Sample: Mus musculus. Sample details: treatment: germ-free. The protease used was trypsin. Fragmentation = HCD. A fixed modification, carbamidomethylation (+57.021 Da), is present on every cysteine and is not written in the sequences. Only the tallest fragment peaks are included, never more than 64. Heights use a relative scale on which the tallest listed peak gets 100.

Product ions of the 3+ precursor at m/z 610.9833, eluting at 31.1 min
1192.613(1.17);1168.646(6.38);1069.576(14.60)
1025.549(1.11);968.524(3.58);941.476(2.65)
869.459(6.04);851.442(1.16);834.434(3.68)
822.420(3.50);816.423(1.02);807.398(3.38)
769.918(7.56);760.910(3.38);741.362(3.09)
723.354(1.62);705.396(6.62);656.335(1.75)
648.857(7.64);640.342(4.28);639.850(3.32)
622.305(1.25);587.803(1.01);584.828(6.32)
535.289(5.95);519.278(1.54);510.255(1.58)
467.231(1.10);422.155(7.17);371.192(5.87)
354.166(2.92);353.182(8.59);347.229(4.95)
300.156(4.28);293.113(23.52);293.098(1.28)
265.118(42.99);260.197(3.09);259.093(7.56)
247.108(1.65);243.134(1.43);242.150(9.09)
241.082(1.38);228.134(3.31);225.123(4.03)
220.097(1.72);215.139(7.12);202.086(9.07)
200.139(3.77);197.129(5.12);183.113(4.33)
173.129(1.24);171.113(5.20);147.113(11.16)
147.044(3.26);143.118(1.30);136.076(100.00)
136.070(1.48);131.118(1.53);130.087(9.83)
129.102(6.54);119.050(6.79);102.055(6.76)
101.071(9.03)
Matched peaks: 147.113 (y1), 260.197 (y2), 347.229 (y3), 519.278 (y5), 656.335 (y6), 869.459 (y8), 968.524 (y9), 1069.576 (y10), 535.289 (y10++), 1168.646 (y11), 584.828 (y11++), 648.857 (y12++), 705.396 (y13++), 769.918 (y14++), 834.434 (y15++), 293.113 (b2), 422.155 (b3), 129.102 (y1-H2O), 130.087 (y1-NH3), 851.442 (y8-H2O), 639.850 (y12-H2O++), 640.342 (y12-NH3++), 760.910 (y14-H2O++), 265.118 (a2), 200.139 (internal-QV-CO), 215.139 (internal-EL-CO), 225.123 (internal-EL-H2O), 228.134 (internal-QV), 241.082 (internal-EE-H2O), 242.150 (internal-LQ), 243.134 (internal-EL), 259.093 (internal-EE), 353.182 (internal-ELQ-H2O), 371.192 (internal-ELQ), 101.071 (imm(Q)), 102.055 (imm(E)), 136.076 (imm(Y))
Top candidate: YEELQVTVGRHGDSLK (0.99)
Modifications: none
Monoisotopic mass: 1829.9272 Da
Backbone bonds with an ion: 13 of 15
Species: Homo sapiens
Observed mass: 1829.928 Da